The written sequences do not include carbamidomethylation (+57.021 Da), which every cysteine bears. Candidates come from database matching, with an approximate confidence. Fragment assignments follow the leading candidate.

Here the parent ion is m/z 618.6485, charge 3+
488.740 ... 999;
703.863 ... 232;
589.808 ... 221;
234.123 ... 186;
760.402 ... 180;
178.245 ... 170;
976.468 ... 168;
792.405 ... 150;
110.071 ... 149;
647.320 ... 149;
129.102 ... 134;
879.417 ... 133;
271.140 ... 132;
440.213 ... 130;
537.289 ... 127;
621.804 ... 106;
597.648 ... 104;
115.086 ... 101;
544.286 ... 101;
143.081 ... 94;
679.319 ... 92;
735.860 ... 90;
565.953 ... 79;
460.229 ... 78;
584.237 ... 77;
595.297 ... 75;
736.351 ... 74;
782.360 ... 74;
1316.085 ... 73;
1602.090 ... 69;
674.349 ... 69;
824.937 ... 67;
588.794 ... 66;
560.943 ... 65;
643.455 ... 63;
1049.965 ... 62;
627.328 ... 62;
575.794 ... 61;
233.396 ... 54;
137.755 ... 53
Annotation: 537.29 is y5, 674.35 is y6, 621.80 is y10^2+, 679.32 is y11^2+, 735.86 is y12^2+, 792.41 is y13^2+, 143.08 is b2, 271.14 is b3, 589.81 is y10-CH4SO^2+, 647.32 is y11-CH4SO^2+, 703.86 is y12-CH4SO^2+, 760.40 is y13-CH4SO^2+, 115.09 is a2, 110.07 is imm. H
Matches:
#1 AAQLIDM(+15.99)RQHHGAHPR - good
Elemental formula: C77H124N30O22S; Calculated mass: 1852.9227 Da; Matched intensity: 37%; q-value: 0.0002
Further peaks fit a co-eluting peptide: NFPPGQHGNNR (2+), giving 460.23 is y4, 782.36 is y7, 879.42 is y8, 976.47 is y9

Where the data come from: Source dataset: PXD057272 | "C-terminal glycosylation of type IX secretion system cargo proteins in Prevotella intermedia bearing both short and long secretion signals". In terms of species, the sample is from Prevotella intermedia ATCC 25611 = DSM 20706. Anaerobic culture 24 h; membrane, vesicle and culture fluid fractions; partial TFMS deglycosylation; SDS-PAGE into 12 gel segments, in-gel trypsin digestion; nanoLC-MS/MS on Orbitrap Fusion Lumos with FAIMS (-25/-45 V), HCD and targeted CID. Digestion: trypsin. Data acquired on Orbitrap Fusion Lumos.